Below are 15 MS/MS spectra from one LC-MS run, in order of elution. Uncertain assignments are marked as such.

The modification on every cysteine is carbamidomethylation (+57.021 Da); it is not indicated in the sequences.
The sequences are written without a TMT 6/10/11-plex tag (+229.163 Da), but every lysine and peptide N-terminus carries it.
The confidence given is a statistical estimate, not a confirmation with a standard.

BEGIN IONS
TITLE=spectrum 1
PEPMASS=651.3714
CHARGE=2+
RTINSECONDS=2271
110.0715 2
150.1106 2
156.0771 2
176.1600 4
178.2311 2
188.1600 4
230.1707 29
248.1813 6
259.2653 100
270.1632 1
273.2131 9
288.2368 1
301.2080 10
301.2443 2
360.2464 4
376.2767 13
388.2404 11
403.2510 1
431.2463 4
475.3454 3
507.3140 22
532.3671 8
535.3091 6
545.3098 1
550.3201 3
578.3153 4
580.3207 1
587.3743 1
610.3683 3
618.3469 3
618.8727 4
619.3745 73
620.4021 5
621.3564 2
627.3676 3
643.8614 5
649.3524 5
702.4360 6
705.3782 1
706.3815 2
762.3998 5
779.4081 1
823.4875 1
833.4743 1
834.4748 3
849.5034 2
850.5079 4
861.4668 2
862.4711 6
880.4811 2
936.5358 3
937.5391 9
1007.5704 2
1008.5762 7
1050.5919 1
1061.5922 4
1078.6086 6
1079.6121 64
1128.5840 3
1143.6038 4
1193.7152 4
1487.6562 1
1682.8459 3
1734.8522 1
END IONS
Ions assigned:
619.3745	p-CH4SO^2+ 13C
230.1707	intact tag
507.3140	a3
376.2767	y1
388.2404	b2
301.2080	b1
937.5391	y7-CH4SO 13C
273.2131	a1
532.3671	y3
702.4360	y5-CH4SO
862.4711	b7-CH4SO 13C
535.3091	b3
762.3998	b6-CH4SO
618.8727	p-CH4SO^2+
850.5079	y6-CH4SO 13C
360.2464	a2
936.5358	y7-CH4SO
618.3469	b4-CH4SO
475.3454	y2
706.3815	b5-CH4SO 13C
861.4668	b7-CH4SO
849.5034	y6-CH4SO
705.3782	b5-CH4SO
Call: ASFM(+15.99)SGVK as its M+1 isotope - moderate

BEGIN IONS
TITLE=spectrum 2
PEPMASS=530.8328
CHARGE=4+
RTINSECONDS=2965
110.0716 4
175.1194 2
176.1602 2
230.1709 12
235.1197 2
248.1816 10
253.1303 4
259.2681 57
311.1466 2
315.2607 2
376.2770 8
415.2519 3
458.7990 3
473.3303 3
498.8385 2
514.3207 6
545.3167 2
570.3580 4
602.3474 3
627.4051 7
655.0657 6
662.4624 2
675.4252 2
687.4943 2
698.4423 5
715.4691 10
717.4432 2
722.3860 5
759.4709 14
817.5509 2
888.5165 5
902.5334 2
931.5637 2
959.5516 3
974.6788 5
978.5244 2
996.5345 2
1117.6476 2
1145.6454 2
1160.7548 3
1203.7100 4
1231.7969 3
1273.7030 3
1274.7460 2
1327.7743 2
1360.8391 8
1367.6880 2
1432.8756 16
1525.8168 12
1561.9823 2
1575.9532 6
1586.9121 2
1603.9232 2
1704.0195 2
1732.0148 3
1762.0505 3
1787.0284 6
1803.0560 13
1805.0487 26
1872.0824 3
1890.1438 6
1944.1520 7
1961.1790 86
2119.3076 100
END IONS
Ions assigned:
2119.3076	p
759.4709	b3
230.1709	intact tag
376.2770	y1
1360.8391	y8
974.6788	y5
888.5165	b4
1273.7030	b8
1160.7548	y6
1231.7969	y7
959.5516	b5
1117.6476	a6
1145.6454	b6
931.5637	a5
Call: GKDEAWGAIKK as its M+1 isotope - high
Formula: C86[13C]16H167N19[15N]4O24 | Matched intensity: 32% | Bonds covered: 6 of 10 | Protein match: Probable GTP-binding protein EngB (engB, P38424) | Residues: 181-191

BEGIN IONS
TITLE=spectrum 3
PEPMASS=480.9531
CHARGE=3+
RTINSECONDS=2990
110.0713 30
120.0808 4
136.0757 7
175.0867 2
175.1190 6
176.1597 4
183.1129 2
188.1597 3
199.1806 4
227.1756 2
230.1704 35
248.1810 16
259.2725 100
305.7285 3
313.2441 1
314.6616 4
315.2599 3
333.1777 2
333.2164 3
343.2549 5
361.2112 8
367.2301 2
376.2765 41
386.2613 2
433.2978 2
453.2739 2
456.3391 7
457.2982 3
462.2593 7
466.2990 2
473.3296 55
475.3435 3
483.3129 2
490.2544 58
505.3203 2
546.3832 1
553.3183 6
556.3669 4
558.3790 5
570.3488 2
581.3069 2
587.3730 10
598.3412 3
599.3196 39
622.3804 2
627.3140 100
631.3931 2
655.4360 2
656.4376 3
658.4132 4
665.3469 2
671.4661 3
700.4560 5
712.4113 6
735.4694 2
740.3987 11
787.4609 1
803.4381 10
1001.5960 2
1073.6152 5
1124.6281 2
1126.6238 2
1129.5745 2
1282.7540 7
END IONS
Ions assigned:
627.3140	b3
490.2544	b2
473.3296	y2
376.2765	y1
599.3196	a3
230.1704	intact tag
110.0713	H immonium
740.3987	b4
587.3730	y3
361.2112	b1
462.2593	a2
700.4560	y4
199.1806	internal LL-CO
333.2164	a1
227.1756	internal LL
570.3488	y3-NH3
Call: MEHLLNPK as its M+1 isotope - very high
Formula: C59[13C]8H112N14[15N]2O16S | Matched intensity: 61% | Bonds covered: 7 of 7 | Protein match: Probable N-acetyl-LL-diaminopimelate aminotransferase (dapX, P16524) | Residues: 1-8

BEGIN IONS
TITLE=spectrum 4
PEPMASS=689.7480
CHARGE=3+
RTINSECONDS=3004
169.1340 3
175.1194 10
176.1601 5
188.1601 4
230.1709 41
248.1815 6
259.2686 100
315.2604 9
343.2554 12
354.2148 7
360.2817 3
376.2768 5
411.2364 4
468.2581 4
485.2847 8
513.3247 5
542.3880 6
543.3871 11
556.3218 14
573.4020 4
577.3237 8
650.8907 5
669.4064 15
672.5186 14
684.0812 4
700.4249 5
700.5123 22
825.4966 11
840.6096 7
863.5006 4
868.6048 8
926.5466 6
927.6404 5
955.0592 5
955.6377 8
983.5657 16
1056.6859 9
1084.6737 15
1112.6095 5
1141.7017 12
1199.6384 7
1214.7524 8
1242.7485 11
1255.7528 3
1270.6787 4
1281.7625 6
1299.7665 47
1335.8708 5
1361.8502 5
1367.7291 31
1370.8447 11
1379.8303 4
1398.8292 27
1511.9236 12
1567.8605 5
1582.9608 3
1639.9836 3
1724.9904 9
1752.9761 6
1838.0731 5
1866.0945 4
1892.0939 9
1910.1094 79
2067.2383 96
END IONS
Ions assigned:
2067.2383	p
1299.7665	b9
230.1709	intact tag
1367.7291	y15
1398.8292	b10
700.5123	b2
983.5657	y11
1084.6737	b6
669.4064	y7
556.3218	y6
672.5186	a2
1141.7017	b7
343.2554	b1
1511.9236	b11
1370.8447	a10
1242.7485	b8
825.4966	y9
175.1194	y1
315.2604	a1
1724.9904	y16
1056.6859	a6
868.6048	b4
485.2847	y5
1214.7524	a8
955.6377	b5
840.6096	a4
354.2148	y3-NH3
1199.6384	y13
926.5466	y10
1281.7625	b9-H2O
1112.6095	y12
927.6404	a5
684.0812	p-NH3^3+
468.2581	y5-NH3
411.2364	y4-NH3
1270.6787	y14
1582.9608	b12
1639.9836	b13
Call: LKPASEGTGVIAGGPVR - very high
Formula: C86[13C]8H161N23[15N]2O26 | Matched intensity: 64% | Bonds covered: 14 of 16 | Protein match: Small ribosomal subunit protein uS5 (rpsE, P21467) | Residues: 96-112

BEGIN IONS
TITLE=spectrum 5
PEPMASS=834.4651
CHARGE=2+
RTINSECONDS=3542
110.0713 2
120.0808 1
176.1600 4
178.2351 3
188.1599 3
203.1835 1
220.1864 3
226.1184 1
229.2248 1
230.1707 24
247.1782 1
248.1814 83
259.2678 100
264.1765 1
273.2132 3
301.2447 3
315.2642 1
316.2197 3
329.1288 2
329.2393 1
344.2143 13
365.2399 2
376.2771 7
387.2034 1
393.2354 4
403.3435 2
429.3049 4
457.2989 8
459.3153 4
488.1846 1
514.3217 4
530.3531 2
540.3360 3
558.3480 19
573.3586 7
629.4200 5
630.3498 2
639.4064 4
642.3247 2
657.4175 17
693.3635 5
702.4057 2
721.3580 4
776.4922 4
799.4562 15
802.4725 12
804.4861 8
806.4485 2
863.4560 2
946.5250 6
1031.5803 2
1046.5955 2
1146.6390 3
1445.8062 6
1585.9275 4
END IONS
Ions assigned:
230.1707	intact tag
558.3480	b3
657.4175	b4
799.4562	y5-CH4SO
344.2143	b1
457.2989	b2
804.4861	b5
376.2771	y1
573.3586	y3-CH4SO
946.5250	y6-CH4SO
629.4200	a4
459.3153	y2-CH4SO
639.4064	b4-H2O
429.3049	a2
776.4922	a5
316.2197	a1
1146.6390	y8-CH4SO
540.3360	b3-H2O
530.3531	a3
863.4560	y5
702.4057	y4-CH4SO
488.1846	internal PENM(+15.99)
120.0808	F immonium
Call: NLTVFPENM(+15.99)K as its M+1 isotope - high
Formula: C69[13C]8H125N15[15N]2O21S | Matched intensity: 37% | Bonds covered: 6 of 9 | Protein match: Adenylosuccinate lyase (purB, P12047) | Residues: 333-342

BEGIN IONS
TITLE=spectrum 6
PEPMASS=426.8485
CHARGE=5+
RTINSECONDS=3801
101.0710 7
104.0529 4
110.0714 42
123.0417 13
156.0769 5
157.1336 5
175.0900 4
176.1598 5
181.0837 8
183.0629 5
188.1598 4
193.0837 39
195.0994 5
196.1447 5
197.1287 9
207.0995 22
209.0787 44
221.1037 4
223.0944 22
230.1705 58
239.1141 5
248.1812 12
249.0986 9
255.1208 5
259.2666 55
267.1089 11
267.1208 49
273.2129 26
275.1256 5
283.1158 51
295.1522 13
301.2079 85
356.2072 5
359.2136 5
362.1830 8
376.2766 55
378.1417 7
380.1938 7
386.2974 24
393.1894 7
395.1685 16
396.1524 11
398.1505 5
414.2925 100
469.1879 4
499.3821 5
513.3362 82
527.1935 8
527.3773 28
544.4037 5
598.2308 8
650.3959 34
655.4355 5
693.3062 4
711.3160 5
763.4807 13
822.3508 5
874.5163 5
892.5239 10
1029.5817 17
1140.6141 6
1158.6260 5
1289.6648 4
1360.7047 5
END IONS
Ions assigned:
414.2925	b2
301.2079	b1
513.3362	y2
230.1705	intact tag
376.2766	y1
110.0714	H immonium
650.3959	y3
527.3773	b3
273.2129	a1
386.2974	a2
1029.5817	y6
763.4807	y4
396.1524	internal EHE
267.1089	internal EH
892.5239	y5
249.0986	internal EH-H2O
362.1830	internal HEI-H2O
527.1935	internal MEHE
378.1417	internal EHE-H2O
101.0710	Q immonium
380.1938	internal HEI
1140.6141	y7-H2O
1360.7047	y9
1158.6260	y7
398.1505	internal MEH
655.4355	b4
275.1256	internal HH
874.5163	y5-H2O
239.1141	internal EH-CO
499.3821	a3
104.0529	M immonium
1289.6648	y8
469.1879	internal AMEH
Call: ALLQLAMEHEIHHK as its M+2 isotope - very high
Formula: C90[13C]8H160N24[15N]2O24S | Matched intensity: 61% | Bonds covered: 13 of 13 | Protein match: Uncharacterized protein YjoA (yjoA, O34334) | Residues: 119-132

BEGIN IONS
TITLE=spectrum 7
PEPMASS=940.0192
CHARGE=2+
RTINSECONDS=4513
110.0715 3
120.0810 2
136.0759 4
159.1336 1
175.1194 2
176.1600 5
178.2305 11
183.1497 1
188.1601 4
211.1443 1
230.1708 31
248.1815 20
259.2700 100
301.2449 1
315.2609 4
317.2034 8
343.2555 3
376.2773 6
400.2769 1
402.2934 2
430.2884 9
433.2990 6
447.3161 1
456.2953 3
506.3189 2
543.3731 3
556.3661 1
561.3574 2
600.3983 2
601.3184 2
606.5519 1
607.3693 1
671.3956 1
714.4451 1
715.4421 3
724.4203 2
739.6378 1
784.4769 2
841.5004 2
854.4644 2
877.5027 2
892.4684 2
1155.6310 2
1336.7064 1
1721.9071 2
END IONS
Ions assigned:
230.1708	intact tag
430.2884	b2
317.2034	b1
433.2990	y2
376.2773	y1
136.0759	Y immonium
715.4421	b5 13C
543.3731	b3
600.3983	b4
402.2934	a2
877.5027	b6
724.4203	y4
561.3574	y3
120.0810	F immonium
714.4451	b5
Call: SLIGNYFEYQGK as its M+2 isotope - very high
Formula: C82[13C]8H135N17[15N]2O24 | Matched intensity: 31% | Bonds covered: 10 of 11 | Protein match: tRNA hydroxylation protein P2 (trhP2, O32035) | Residues: 175-186

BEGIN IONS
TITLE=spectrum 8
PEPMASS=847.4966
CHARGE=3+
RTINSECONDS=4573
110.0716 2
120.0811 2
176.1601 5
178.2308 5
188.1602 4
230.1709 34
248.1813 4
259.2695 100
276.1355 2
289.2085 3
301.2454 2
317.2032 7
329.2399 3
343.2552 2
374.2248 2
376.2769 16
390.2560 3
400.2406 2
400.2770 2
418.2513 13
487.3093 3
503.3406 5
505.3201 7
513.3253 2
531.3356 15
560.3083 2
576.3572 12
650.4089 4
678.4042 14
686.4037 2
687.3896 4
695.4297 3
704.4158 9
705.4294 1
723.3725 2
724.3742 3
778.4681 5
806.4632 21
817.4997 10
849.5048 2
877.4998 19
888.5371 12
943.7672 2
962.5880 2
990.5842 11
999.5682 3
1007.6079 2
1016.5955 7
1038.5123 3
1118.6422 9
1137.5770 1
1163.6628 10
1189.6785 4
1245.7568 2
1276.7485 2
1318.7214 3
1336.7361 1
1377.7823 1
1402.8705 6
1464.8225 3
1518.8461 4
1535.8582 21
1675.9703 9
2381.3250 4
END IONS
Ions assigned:
230.1709	intact tag
376.2769	y1
329.2399	b1
724.3742	b4 13C
400.2770	b2
301.2454	a1
560.3083	b3
723.3725	b4
Call: VACYWAGVPLKETEVK as its M+3 isotope - low; VACYWAGVPLKETVEK as its M+3 isotope - very low
These differ by one swap of neighbours.

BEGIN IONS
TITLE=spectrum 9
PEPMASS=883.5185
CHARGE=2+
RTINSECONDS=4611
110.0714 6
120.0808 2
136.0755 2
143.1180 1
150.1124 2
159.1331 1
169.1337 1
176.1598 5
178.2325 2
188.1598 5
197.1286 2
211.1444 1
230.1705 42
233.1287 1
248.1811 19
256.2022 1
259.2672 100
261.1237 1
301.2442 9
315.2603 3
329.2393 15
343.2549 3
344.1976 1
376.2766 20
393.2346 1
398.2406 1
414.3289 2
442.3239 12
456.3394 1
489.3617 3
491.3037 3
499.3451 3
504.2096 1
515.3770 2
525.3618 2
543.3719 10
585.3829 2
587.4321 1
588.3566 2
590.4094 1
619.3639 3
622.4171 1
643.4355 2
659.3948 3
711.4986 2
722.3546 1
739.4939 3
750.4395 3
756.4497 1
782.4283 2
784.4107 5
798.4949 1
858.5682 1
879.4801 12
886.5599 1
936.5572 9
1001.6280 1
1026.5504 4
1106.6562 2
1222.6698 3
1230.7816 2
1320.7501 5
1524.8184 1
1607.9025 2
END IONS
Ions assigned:
230.1705	intact tag
376.2766	y1
329.2393	b1
879.4801	y5
442.3239	b2
543.3719	b3
301.2442	a1
1026.5504	y6
739.4939	b5
1222.6698	y8
491.3037	y2
619.3639	y3
414.3289	a2
711.4986	a5
136.0755	Y immonium
515.3770	a3
120.0808	F immonium
525.3618	b3-H2O
782.4283	y4
858.5682	a6
886.5599	b6
622.4171	b4-H2O
504.2096	internal PYQD
344.1976	internal PVF
Call: VLTPVFPYQDK as its M+1 isotope - very high
Formula: C79[13C]8H135N15[15N]2O21 | Matched intensity: 43% | Bonds covered: 9 of 10 | Protein match: Uncharacterized protein YwjB (ywjB, P45862) | Residues: 60-70

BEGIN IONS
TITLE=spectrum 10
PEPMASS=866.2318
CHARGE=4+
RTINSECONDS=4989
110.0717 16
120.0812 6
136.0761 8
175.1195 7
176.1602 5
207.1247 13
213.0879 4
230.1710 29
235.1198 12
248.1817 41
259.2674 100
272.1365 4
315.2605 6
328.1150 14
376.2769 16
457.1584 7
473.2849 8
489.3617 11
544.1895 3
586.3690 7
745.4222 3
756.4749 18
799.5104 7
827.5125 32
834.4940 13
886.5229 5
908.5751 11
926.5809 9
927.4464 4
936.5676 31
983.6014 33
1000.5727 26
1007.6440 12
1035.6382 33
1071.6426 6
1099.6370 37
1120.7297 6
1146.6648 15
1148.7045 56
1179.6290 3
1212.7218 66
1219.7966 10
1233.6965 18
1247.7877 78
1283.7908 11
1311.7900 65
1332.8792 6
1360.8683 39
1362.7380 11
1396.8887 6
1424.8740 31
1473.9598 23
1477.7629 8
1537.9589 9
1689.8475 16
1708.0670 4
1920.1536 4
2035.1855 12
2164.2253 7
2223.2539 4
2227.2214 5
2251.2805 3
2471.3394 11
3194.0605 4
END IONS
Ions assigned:
1247.7877	b7-CH4SO
1212.7218	b6
1311.7900	b7
1360.8683	b8-CH4SO
1099.6370	b5
1035.6382	b5-CH4SO
983.6014	y10
827.5125	y8
936.5676	b4-CH4SO
1424.8740	b8
230.1710	intact tag
1000.5727	b4
1473.9598	b9-CH4SO
1233.6965	y12
756.4749	y7
110.0717	H immonium
1689.8475	y16
1146.6648	y11
328.1150	internal PDD
2035.1855	b14-CH4SO
1362.7380	y13
1283.7908	a7
2471.3394	b18-CH4SO
1537.9589	b9
926.5809	y9
136.0761	Y immonium
1477.7629	y14
473.2849	y4
175.1195	y1
457.1584	internal PDDE
2164.2253	b15-CH4SO
586.3690	y5
799.5104	b3-CH4SO
1071.6426	a5
1920.1536	b13-CH4SO
1708.0670	b11-CH4SO
272.1365	y2-NH3
544.1895	internal PDDES
Call: M(+15.99)KEHVLVILPHPDDESYGVAGLIALNR as its M+1 isotope - very high
Formula: C150[13C]8H256N38[15N]2O44S | Matched intensity: 68% | Bonds covered: 18 of 26 | Protein match: Probable N-acetyl-alpha-D-glucosaminyl L-malate deacetylase 2 (bshB2, O31857) | Residues: 1-27

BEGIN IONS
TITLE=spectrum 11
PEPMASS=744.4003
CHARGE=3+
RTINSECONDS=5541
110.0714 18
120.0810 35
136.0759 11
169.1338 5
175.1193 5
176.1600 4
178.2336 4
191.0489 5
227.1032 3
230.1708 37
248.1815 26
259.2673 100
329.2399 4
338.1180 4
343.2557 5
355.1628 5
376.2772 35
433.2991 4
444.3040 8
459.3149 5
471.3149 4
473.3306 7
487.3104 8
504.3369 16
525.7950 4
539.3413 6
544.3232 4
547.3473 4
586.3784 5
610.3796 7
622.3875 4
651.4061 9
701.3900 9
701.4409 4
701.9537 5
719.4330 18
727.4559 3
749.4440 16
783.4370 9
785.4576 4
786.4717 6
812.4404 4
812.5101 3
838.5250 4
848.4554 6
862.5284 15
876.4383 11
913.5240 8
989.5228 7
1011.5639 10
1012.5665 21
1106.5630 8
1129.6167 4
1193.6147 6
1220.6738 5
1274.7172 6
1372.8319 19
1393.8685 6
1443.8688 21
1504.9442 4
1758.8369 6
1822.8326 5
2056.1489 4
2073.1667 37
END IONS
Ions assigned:
230.1708	intact tag
120.0810	F immonium
1012.5665	y9 13C
1011.5639	y9
701.3900	b4
444.3040	b2
848.4554	b5
175.1193	y1
343.2557	b1
544.3232	y5
785.4576	y7
Call: ITPCFAGELPEQLAALNR as its M+2 isotope - moderate

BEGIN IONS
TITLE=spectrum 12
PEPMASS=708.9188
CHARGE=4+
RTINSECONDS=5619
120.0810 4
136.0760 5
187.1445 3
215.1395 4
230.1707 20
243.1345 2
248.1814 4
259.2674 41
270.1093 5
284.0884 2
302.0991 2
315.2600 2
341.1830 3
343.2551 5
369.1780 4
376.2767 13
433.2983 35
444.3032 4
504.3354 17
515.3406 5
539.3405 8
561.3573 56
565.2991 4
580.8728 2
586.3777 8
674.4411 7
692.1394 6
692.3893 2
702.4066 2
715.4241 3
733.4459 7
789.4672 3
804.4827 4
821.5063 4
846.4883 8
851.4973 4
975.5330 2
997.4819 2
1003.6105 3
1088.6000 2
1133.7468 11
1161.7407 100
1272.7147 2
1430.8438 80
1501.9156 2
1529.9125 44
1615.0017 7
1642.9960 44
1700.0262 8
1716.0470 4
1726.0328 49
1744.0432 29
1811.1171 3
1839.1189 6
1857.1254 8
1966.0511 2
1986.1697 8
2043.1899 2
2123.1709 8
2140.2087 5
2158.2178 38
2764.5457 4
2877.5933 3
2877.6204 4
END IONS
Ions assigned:
1161.7407	b7
1430.8438	b10
561.3573	y4
1726.0328	b13-H2O
1529.9125	b11
1642.9960	b12
2158.2178	b17
433.2983	y2
1744.0432	b13
230.1707	intact tag
504.3354	y3
376.2767	y1
1133.7468	a7
586.3777	b4
1986.1697	b15
1857.1254	b14
846.4883	y7
1615.0017	a12
674.4411	y5
733.4459	b5
1839.1189	b14-H2O
515.3406	b3
343.2551	b1
270.1093	internal PGD
2140.2087	b17-H2O
369.1780	internal PGDV
1716.0470	a13
215.1395	internal LT
120.0810	F immonium
444.3032	b2
804.4827	b6
187.1445	internal LT-CO
789.4672	y6
243.1345	internal LE
1501.9156	a11
975.5330	y8
315.2600	a1
2043.1899	b16
302.0991	internal EGD
284.0884	internal EGD-H2O
Call: LTAAFAKPGDVLTLEGDLGAGK as its M+1 isotope - very high
Formula: C120[13C]12H218N27[15N]3O37 | Matched intensity: 84% | Bonds covered: 19 of 21 | Protein match: tRNA threonylcarbamoyladenosine biosynthesis protein TsaE (tsaE, O05515) | Residues: 20-41

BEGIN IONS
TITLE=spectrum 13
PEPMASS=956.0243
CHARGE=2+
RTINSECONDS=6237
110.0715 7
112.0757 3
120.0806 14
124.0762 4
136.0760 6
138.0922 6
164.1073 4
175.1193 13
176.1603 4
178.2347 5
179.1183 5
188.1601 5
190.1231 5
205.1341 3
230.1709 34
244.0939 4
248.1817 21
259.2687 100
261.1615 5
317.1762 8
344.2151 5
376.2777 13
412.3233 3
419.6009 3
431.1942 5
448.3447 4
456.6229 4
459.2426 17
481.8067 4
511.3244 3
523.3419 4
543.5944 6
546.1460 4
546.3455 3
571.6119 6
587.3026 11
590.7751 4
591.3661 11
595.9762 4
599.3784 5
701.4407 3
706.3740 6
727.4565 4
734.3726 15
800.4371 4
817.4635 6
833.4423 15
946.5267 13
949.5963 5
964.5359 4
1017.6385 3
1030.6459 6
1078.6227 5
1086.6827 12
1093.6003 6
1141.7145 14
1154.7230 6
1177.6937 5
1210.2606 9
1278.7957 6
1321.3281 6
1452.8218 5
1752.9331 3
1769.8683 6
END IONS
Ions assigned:
230.1709	intact tag
459.2426	b2
734.3726	b4
833.4423	b5
120.0806	F immonium
946.5267	b6
175.1193	y1
591.3661	y5
587.3026	b3
1093.6003	b7
706.3740	a4
817.4635	y7
344.2151	b1
431.1942	internal FPEG
800.4371	y7-NH3
964.5359	y8
Call: NDQFVLFPEGFVLR as its M+1 isotope - very high
Formula: C88[13C]4H137N20[15N]O23 | Matched intensity: 33% | Bonds covered: 9 of 13 | Protein match: Transcriptional dual regulator GltC (gltC, P20668) | Residues: 189-202

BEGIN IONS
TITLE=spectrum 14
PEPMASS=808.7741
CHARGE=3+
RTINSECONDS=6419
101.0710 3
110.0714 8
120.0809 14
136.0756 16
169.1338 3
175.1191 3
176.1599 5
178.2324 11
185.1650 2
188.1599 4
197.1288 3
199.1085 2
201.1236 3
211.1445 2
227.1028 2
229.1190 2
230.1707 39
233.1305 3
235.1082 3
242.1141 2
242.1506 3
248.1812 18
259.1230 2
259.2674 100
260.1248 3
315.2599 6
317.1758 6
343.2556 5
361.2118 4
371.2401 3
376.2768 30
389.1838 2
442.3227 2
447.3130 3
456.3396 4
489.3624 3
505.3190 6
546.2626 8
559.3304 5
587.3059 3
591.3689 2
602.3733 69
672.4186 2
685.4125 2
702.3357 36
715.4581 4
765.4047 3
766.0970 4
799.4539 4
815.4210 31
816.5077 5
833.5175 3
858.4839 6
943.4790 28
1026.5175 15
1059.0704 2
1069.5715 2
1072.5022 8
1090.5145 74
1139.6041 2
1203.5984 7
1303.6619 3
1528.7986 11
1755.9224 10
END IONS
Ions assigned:
1090.5145	b7
602.3733	y3
230.1707	intact tag
702.3357	b4
815.4210	b5
376.2768	y1
943.4790	b6
1026.5175	b7-CH4SO
120.0809	F immonium
1072.5022	b7-H2O
1203.5984	b8
505.3190	y2
816.5077	y5
715.4581	y4
361.2118	b1
235.1082	internal FS
101.0710	Q immonium
242.1506	internal LQ
260.1248	internal SAT
587.3059	b3
201.1236	internal DL-CO
389.1838	internal LQM(+15.99)
242.1141	internal SAT-H2O
211.1445	internal IP
1139.6041	b8-CH4SO
227.1028	internal PE
199.1085	internal PE-CO
229.1190	internal DL
Call: MPEDLQM(+15.99)LVFSATIPEK as its M+1 isotope - very high
Formula: C103[13C]8H181N21[15N]2O32S2 | Matched intensity: 59% | Bonds covered: 12 of 16 | Protein match: DEAD-box ATP-dependent RNA helicase CshB (cshB, P54475) | Residues: 177-193

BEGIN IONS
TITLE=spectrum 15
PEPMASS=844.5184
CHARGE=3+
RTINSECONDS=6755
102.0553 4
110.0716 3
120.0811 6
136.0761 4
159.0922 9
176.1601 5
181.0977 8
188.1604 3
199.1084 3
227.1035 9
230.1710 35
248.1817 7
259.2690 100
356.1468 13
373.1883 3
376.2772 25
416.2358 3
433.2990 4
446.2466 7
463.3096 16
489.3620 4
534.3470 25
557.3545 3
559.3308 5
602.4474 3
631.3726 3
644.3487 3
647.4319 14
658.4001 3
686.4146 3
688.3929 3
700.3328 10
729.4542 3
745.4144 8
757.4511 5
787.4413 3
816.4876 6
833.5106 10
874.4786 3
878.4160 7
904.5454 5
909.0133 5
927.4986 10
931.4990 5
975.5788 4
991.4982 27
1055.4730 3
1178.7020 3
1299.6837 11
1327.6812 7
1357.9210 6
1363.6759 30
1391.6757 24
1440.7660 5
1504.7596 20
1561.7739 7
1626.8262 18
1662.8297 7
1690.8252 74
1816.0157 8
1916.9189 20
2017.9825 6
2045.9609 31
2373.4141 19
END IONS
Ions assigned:
230.1710	intact tag
376.2772	y1
1816.0157	b13
446.2466	b2
1357.9210	y8
931.4990	b7
559.3308	b3
489.3620	y2
102.0553	E immonium
658.4001	b4
787.4413	b5
602.4474	y3
874.4786	b6
Call: SELVESGIEGLKDIILK as its M+1 isotope - high
Formula: C106[13C]12H203N22[15N]3O34 | Matched intensity: 15% | Bonds covered: 11 of 16 | Protein match: Uncharacterized protein YbcI (ybcI, O34380) | Residues: 70-86

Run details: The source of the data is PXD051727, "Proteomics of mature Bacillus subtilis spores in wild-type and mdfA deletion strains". The sample was taken from Bacillus subtilis PY79. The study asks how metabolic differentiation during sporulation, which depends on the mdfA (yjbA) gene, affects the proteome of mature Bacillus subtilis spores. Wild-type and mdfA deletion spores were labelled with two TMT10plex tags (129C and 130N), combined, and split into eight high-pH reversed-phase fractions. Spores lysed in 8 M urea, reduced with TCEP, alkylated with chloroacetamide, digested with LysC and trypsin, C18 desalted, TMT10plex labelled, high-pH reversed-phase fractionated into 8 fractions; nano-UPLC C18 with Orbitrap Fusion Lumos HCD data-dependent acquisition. Sample conditions: strain: PY79; material: mature spores; extract: high pH reversed-phase peptide fraction; fraction: 6. The proteins had been digested by trypsin.